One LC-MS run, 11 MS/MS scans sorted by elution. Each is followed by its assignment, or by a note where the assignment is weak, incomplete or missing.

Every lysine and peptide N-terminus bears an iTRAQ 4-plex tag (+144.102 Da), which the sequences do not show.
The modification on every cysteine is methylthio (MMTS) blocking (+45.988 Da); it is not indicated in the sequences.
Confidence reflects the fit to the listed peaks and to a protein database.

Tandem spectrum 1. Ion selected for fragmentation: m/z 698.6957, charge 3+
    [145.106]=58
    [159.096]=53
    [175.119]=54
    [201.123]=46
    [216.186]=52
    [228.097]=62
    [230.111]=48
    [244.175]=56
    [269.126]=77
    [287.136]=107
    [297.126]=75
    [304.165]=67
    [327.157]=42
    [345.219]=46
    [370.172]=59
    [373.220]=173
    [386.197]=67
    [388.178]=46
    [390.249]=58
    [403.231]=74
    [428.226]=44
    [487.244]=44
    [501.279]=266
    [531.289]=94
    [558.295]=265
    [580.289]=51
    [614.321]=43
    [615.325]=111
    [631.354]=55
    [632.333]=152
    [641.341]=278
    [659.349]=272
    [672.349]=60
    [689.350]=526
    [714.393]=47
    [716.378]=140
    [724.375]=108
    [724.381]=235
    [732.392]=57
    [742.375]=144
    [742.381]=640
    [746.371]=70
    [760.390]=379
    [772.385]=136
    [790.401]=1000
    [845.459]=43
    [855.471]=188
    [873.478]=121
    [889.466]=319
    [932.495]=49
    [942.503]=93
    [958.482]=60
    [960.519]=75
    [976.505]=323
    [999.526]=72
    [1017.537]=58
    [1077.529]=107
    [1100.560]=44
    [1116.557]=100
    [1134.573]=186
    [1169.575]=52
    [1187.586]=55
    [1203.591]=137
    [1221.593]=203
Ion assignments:
| m/z | ion |
|---|---|
| 175.119 | y1 +R |
| 304.165 | y2 +E |
| 403.231 | y3 +V |
| 531.289 | y4 +Q |
| 632.333 | y5 +T |
| 689.350 | y6 +G |
| 790.401 | y7 +T |
| 889.466 | y8 +V |
| 976.505 | y9 +S |
| 1134.573 | y11 +GT |
| 1221.593 | y12 +S |
| 244.175 | b1 +V |
| 373.220 | b2 +E |
| 501.279 | b3 +Q |
| 558.295 | b4 +G |
| 659.349 | b5 +T |
| 760.390 | b6 +T |
| 873.478 | b7 +L |
| 960.519 | b8 +S |
| 1017.537 | b9 +G |
| 287.136 | y2-NH3 |
| 386.197 | y3-NH3 |
| 614.321 | y5-H2O |
| 772.385 | y7-H2O |
| 958.482 | y9-H2O |
| 1116.557 | y11-H2O |
| 1203.591 | y12-H2O |
| 641.341 | b5-H2O |
| 742.381 | b6-H2O |
| 855.471 | b7-H2O |
| 942.503 | b8-H2O |
| 999.526 | b9-H2O |
| 1100.560 | b10-H2O |
| 1187.586 | b11-H2O |
| 216.186 | a1 |
| 345.219 | a2 |
| 631.354 | a5 |
| 201.123 | int LS |
| 230.111 | int TQ |
Peptide: VEQGTTLSGTSVTGTQVER (very high)
Monoisotopic mass: 2093.0722 Da; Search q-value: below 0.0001

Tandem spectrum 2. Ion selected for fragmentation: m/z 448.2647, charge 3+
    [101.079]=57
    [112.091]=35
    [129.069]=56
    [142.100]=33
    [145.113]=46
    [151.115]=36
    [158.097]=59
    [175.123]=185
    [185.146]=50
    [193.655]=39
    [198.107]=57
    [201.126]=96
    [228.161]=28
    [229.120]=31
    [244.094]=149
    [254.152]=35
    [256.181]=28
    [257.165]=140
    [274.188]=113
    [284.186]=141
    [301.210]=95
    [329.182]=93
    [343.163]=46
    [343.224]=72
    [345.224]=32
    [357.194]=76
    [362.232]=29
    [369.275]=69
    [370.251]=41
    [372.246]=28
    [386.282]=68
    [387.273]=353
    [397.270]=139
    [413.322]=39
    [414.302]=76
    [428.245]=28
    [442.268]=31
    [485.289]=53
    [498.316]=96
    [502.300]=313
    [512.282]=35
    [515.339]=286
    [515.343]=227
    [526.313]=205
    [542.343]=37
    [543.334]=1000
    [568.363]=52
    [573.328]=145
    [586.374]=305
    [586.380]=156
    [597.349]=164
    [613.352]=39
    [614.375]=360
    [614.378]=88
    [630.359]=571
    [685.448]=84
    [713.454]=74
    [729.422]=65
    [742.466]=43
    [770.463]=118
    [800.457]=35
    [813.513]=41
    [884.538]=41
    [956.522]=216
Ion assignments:
| m/z | ion |
|---|---|
| 274.188 | y2 +VR |
| 387.273 | y3 +I |
| 502.300 | y4 +D |
| 573.328 | y5 +A |
| 630.359 | y6 +G |
| 729.422 | y7 +V |
| 800.457 | y8 +A |
| 301.210 | b1 +R |
| 414.302 | b2 +L |
| 543.334 | b3 +E |
| 614.375 | b4 +A |
| 713.454 | b5 +V |
| 770.463 | b6 +G |
| 956.522 | b8 +AD |
| 257.165 | y2-NH3 |
| 370.251 | y3-NH3 |
| 397.270 | b2-NH3 |
| 526.313 | b3-NH3 |
| 597.349 | b4-NH3 |
| 515.343 | a3 |
| 586.380 | a4 |
| 685.448 | a5 |
| 742.466 | a6 |
| 442.268 | p-H2O^3 |
| 229.120 | int DI |
| 244.094 | int GAD |
| 343.163 | int VGAD |
Peptide: RLEAVGADIVR (very high)
Monoisotopic mass: 1341.7850 Da; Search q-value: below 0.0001

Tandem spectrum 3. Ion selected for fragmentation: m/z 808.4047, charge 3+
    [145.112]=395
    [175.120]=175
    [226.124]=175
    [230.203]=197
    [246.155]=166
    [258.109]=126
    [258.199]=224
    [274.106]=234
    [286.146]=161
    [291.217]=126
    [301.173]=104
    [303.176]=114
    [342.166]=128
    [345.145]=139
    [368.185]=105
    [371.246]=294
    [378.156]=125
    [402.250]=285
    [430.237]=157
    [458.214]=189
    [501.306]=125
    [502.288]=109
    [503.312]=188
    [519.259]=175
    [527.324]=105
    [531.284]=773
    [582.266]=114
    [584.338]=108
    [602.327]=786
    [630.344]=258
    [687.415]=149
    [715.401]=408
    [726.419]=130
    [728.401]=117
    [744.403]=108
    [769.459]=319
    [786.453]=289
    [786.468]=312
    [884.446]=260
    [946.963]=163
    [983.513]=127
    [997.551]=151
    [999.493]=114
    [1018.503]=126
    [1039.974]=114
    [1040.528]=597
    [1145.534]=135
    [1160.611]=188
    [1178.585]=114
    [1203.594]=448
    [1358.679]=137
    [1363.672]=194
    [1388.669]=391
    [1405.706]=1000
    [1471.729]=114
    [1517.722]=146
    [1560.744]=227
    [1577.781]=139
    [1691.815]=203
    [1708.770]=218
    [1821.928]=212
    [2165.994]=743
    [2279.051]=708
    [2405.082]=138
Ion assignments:
| m/z | ion |
|---|---|
| 175.120 | y1 +R |
| 303.176 | y2 +Q |
| 501.306 | y4 +VV |
| 630.344 | y5 +E |
| 786.453 | y6 +R |
| 1405.706 | y12 |
| 1577.781 | y14 +GD |
| 1708.770 | y15 +M |
| 946.963 | y17^2 +AL |
| 1039.974 | y19^2 +GE |
| 2165.994 | y20 +S |
| 402.250 | b3 +LSG |
| 531.284 | b4 +E |
| 602.327 | b5 +A |
| 715.401 | b6 +L |
| 1018.503 | b9 +MGD |
| 1203.594 | b11 +GQ |
| 286.146 | y2-NH3 |
| 884.446 | y7-NH3 |
| 983.513 | y8-NH3 |
| 1040.528 | y9-NH3 |
| 1388.669 | y12-NH3 |
| 1560.744 | y14-NH3 |
| 687.415 | a6 |
| 258.109 | int GEA |
Peptide: LSGEALMGDGQYGVDREVVQR (very high)
Monoisotopic mass: 2422.2033 Da; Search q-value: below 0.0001

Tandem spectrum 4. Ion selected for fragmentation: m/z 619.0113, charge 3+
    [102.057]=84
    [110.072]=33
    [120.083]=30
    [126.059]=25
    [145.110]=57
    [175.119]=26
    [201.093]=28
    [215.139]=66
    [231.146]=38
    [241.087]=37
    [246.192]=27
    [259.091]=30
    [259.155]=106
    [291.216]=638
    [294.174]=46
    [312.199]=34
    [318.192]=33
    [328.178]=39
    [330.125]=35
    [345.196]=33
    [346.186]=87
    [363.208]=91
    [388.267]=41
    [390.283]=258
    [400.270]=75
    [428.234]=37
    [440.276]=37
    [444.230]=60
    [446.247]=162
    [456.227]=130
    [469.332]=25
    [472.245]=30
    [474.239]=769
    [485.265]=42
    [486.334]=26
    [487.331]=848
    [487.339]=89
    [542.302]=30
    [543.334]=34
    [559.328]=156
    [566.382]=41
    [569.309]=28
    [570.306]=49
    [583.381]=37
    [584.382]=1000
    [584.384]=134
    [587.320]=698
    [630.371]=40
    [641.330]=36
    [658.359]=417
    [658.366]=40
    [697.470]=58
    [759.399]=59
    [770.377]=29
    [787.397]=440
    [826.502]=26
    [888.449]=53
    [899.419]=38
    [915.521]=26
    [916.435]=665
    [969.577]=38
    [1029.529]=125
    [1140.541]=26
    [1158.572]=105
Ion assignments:
| m/z | ion |
|---|---|
| 291.216 | y1 +K |
| 390.283 | y2 +V |
| 487.339 | y3 +P |
| 584.384 | y4 +P |
| 697.470 | y5 +L |
| 826.502 | y6 +E |
| 259.155 | b1 +N |
| 346.186 | b2 +S |
| 474.239 | b3 +Q |
| 587.320 | b4 +I |
| 658.366 | b5 +A |
| 787.397 | b6 +E |
| 916.435 | b7 +E |
| 1029.529 | b8 +L |
| 1158.572 | b9 +E |
| 328.178 | b2-H2O |
| 456.227 | b3-H2O |
| 569.309 | b4-H2O |
| 570.306 | b4-NH3 |
| 641.330 | b5-NH3 |
| 770.377 | b6-NH3 |
| 899.419 | b7-NH3 |
| 318.192 | a2 |
| 446.247 | a3 |
| 559.328 | a4 |
| 888.449 | a7 |
| 259.091 | int EE |
| 145.110 | tag ion |
Peptide: NSQIAEELELPPVK (very high)
Monoisotopic mass: 1854.0342 Da; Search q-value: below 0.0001

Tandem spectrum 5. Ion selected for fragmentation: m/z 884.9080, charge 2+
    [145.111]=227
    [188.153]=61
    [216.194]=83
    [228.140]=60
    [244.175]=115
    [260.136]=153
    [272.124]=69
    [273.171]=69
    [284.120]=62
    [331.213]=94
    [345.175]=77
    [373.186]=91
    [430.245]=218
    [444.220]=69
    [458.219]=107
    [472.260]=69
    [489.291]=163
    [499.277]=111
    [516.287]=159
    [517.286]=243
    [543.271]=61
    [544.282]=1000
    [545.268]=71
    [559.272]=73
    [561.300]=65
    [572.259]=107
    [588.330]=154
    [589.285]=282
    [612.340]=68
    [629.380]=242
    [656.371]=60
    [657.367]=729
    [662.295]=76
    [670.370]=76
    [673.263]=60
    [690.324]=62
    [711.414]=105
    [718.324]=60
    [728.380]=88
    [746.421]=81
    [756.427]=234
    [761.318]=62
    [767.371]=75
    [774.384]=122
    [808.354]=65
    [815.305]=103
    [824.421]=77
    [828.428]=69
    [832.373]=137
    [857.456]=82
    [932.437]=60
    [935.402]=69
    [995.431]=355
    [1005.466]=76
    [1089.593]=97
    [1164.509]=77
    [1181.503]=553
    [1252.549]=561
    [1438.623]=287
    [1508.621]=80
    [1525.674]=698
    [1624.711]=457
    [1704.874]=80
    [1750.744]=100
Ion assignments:
| m/z | ion |
|---|---|
| 589.285 | y4 |
| 718.324 | y5 +E |
| 832.373 | y6 +N |
| 995.431 | y7 +Y |
| 1181.503 | y8 +W |
| 1252.549 | y9 +A |
| 1438.623 | y10 +W |
| 1525.674 | y11 +S |
| 244.175 | b1 +V |
| 331.213 | b2 +S |
| 517.286 | b3 +W |
| 588.330 | b4 +A |
| 458.219 | y3-NH3 |
| 572.259 | y4-NH3 |
| 1508.621 | y11-NH3 |
| 499.277 | b3-H2O |
| 489.291 | a3 |
| 145.111 | tag ion |
Peptide: VSWAWYNENWNR (very high)
Monoisotopic mass: 1767.8239 Da; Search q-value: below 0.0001

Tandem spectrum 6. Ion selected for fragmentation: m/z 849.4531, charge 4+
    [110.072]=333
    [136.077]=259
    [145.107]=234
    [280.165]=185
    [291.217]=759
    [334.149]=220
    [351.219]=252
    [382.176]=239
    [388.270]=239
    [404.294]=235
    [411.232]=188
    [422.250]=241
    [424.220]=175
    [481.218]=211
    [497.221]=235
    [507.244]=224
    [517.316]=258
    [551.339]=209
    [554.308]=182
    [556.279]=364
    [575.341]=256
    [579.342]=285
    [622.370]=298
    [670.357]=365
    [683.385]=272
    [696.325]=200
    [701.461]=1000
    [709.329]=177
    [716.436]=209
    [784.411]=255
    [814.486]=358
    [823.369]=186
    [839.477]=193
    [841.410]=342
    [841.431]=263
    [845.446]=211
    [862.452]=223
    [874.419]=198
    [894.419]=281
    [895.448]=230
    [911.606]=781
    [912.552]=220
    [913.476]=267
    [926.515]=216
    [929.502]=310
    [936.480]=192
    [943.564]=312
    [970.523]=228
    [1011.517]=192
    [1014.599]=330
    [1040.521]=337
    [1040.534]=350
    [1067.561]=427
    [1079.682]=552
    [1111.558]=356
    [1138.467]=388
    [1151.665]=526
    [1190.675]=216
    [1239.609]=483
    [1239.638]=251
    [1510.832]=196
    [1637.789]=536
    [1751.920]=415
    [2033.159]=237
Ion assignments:
| m/z | ion |
|---|---|
| 291.217 | y1 +K |
| 422.250 | y2 +M |
| 622.370 | y4 +SL |
| 913.476 | y6 +YQ |
| 970.523 | y7 +G |
| 1067.561 | y8 +P |
| 716.436 | b4 |
| 943.564 | b6 +VQ |
| 1014.599 | b7 +A |
| 1151.665 | b8 +H |
| 1510.832 | b11 +PDF |
| 1751.920 | b13 +QI |
| 2033.159 | b16-H2O |
| 110.072 | imm H |
| 136.077 | imm Y |
| 145.107 | tag ion |
Peptide: KGELVQAHPDFQIVISYNPGYQSLMK (low); KGELVQAHPDFQLVISYNPGYQSLMK (very low)
I/L variants: identical fragment masses.

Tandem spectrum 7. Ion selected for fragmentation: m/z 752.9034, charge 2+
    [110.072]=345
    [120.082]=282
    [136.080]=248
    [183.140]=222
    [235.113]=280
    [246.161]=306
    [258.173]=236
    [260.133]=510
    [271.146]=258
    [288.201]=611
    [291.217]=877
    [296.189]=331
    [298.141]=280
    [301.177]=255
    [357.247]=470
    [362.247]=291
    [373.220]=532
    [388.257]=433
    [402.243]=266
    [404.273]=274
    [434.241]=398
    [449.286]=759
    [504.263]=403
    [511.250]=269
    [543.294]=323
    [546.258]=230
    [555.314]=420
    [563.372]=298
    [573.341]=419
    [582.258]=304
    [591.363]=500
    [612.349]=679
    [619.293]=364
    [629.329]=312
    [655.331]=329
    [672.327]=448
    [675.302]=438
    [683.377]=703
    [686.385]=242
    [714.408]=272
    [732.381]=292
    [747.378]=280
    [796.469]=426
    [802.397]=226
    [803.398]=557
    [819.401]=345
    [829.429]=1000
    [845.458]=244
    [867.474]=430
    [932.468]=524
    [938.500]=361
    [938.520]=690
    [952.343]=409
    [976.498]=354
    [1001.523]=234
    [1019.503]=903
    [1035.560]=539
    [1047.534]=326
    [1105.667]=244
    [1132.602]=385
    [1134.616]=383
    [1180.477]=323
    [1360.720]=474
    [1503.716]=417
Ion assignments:
| m/z | ion |
|---|---|
| 672.327 | y6 |
| 819.401 | y7 +F |
| 932.468 | y8 +L |
| 1019.503 | y9 +S |
| 1132.602 | y10 +L |
| 260.133 | b1 +D |
| 373.220 | b2 +L |
| 573.341 | b4 +LS |
| 1001.523 | y9-H2O |
| 120.082 | imm F |
Peptide: DLLSLFPEAEAR (very high)
Monoisotopic mass: 1503.8055 Da; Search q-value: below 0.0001

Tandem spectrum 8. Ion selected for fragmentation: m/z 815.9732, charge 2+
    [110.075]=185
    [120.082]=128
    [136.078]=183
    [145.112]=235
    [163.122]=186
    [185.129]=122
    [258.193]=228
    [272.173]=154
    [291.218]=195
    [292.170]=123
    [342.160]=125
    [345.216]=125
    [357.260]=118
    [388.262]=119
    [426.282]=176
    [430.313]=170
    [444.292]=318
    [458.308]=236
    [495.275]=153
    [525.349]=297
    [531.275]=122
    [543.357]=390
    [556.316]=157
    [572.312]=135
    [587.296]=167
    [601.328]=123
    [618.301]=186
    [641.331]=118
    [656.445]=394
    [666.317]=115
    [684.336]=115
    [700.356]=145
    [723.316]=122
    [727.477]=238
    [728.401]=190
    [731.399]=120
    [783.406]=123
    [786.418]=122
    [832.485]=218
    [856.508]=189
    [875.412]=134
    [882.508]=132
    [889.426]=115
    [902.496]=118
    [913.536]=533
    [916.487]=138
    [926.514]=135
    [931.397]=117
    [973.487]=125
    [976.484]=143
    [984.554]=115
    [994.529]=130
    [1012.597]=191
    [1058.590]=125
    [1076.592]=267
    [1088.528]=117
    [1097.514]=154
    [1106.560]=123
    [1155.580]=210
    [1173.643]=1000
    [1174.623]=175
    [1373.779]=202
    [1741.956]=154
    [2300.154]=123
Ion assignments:
| m/z | ion |
|---|---|
| 832.485 | y8 |
| 1076.592 | y10 +PF |
| 1173.643 | y11 +P |
| 1373.779 | y13 +SL |
| 258.193 | b1 +I |
| 458.308 | b3 +SL |
| 601.328 | y6-NH3 |
| 1058.590 | y10-H2O |
| 882.508 | b7-H2O |
| 430.313 | a3 |
| 120.082 | imm F |
Peptide: ISLPPFTLIGATTR (high)
Monoisotopic mass: 1629.9576 Da; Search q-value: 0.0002

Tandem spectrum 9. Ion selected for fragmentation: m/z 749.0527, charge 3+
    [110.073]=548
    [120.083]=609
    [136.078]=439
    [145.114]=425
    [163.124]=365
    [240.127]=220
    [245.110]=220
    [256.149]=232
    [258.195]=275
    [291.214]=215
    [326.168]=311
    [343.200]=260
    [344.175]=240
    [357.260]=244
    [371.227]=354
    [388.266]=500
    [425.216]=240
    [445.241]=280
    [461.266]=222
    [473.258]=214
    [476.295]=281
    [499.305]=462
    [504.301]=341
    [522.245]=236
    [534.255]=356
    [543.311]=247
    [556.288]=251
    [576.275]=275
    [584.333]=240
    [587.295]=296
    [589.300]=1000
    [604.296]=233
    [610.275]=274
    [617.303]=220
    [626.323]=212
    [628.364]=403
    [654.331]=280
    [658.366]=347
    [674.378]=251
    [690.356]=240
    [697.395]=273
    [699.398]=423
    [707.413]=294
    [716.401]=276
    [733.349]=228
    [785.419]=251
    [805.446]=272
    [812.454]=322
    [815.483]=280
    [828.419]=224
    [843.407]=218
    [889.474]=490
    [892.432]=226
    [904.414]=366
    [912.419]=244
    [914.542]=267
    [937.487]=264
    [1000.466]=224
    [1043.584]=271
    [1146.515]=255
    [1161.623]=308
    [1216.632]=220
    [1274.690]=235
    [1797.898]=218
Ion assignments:
| m/z | ion |
|---|---|
| 343.200 | y3 +PAR |
| 815.483 | y6 +AEK |
| 914.542 | y7 +V |
| 1043.584 | y8 +E |
| 258.195 | b1 +I |
| 357.260 | b2 +V |
| 1274.690 | y10-NH3 |
| 120.083 | imm F |
Peptide: IVFPGFCTFEVAEKPAR (high)
Monoisotopic mass: 2244.1679 Da; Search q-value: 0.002

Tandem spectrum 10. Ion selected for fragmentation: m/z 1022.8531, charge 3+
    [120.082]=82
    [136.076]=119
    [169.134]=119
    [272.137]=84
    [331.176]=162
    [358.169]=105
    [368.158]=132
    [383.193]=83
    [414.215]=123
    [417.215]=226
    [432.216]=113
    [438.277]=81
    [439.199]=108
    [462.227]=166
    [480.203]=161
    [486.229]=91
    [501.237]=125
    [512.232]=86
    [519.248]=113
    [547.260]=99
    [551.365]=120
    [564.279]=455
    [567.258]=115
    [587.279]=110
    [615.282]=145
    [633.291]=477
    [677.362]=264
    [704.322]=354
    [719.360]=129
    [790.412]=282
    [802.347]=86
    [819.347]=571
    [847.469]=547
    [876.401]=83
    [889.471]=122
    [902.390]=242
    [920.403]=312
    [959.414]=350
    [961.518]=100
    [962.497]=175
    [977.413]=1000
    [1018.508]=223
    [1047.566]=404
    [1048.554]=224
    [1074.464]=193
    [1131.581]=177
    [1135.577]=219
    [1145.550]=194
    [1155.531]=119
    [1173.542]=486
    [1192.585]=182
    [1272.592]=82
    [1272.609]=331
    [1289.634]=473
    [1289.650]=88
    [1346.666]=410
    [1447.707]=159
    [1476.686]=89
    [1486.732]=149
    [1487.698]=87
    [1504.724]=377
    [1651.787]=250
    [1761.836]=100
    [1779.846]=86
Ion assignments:
| m/z | ion |
|---|---|
| 438.277 | y2 +FK |
| 551.365 | y3 +L |
| 1047.566 | y8 |
| 462.227 | b3 +TTD |
| 719.360 | b6 +VTG |
| 790.412 | b7 +A |
| 889.471 | b8 +V |
| 1018.508 | b9 +E |
| 1131.581 | b10 +L |
| 120.082 | imm F |
Peptide: TTDVTGAVELPEGVEMVM[Oxidation]PGDNILFK (low); TTDVTGAVELPEGVEM[Oxidation]VMPGDNILFK (very low)
These differ only in where the modification sits.

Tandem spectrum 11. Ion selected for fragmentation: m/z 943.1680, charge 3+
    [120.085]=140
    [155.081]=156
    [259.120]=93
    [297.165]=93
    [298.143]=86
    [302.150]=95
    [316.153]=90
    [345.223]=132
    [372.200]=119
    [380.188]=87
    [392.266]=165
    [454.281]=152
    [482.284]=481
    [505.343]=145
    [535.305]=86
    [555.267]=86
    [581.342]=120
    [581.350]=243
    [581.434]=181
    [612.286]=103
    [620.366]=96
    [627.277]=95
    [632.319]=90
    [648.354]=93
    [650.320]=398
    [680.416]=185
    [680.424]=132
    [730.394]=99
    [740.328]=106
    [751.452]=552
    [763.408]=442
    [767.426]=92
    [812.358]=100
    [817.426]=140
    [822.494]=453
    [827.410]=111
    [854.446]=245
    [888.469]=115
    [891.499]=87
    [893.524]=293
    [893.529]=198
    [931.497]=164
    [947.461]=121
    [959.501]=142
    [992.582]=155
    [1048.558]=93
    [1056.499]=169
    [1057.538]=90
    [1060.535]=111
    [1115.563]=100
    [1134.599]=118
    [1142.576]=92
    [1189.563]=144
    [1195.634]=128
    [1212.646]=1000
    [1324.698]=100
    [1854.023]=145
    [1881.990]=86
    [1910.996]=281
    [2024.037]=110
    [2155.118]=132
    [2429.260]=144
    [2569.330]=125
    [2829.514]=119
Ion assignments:
| m/z | ion |
|---|---|
| 730.394 | y6 |
| 817.426 | y7 +S |
| 888.469 | y8 +A |
| 959.501 | y9 +A |
| 1212.646 | y12 +PGV |
| 2569.330 | y24 |
| 535.305 | b3 +NLY |
| 650.320 | b4 +D |
| 763.408 | b5 +L |
| 931.497 | b7 +PA |
| 1060.535 | b8 +E |
| 1189.563 | b9 +E |
| 1195.634 | y12-NH3 |
| 632.319 | b4-H2O |
Peptide: NLYDLPAEEQANIPGVAASLEEALR (high)
Monoisotopic mass: 2826.4521 Da; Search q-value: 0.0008

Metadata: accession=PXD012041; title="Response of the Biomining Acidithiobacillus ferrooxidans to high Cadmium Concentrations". Species sampled: Acidithiobacillus ferrooxidans ATCC 53993. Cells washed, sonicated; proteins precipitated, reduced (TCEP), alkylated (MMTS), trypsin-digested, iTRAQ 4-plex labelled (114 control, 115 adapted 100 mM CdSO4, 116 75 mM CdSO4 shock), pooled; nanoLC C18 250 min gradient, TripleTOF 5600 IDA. Sample conditions: strain: ATCC 53993; material: cells; itraq mix: control (114), adapted to 100 mM CdSO4 (115), 60 min shock in 75 mM CdSO4 (116). The protease here was trypsin. Instrument = TripleTOF 5600.